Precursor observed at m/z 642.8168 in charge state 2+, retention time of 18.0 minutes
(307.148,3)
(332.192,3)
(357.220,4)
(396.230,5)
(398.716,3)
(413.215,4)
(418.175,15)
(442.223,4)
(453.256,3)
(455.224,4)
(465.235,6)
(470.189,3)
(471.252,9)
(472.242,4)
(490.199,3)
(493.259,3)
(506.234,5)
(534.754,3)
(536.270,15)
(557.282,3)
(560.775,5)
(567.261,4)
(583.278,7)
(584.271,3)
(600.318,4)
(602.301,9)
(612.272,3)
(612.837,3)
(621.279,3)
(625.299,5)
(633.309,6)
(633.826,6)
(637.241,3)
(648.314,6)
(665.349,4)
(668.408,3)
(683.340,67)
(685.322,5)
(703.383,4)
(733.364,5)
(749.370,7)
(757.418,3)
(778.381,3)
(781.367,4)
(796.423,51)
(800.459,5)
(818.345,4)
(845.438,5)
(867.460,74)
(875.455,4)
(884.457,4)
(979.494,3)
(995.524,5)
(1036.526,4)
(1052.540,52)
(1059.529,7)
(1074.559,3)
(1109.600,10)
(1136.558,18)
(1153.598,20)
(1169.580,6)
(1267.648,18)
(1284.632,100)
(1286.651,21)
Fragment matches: 465.235 y5, 536.270 y6, 683.340 y7, 796.423 y8, 398.716 y8(2+), 867.460 y9, 995.524 y10, 1052.540 y11, 1153.598 y12, 418.175 b4, 602.301 b6, 749.370 b7, 1136.558 y12-NH3, 1284.632 prec
Leading candidate: MTGQALFASSGSK (confidence 99%)
Elemental formula: C54H89N15O19S; Precursor mass error: +0.8 ppm; Matched intensity: 64%; Bonds covered: 8 of 12; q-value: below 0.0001; Order taken from the database: S9-K13

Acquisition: The sample originates from Phytophthora nicotianae. Sample details: material: zoospore flagella membrane fraction; time: zoospore stage; medium: V8 liquid medium, then 2% water agar for 7 days, zoospores released in water; extract: membrane-enriched (Mem-PER), SDS-PAGE gel band in-gel tryptic digest. Protease for the digest: trypsin. MS instrument: timsTOF Pro.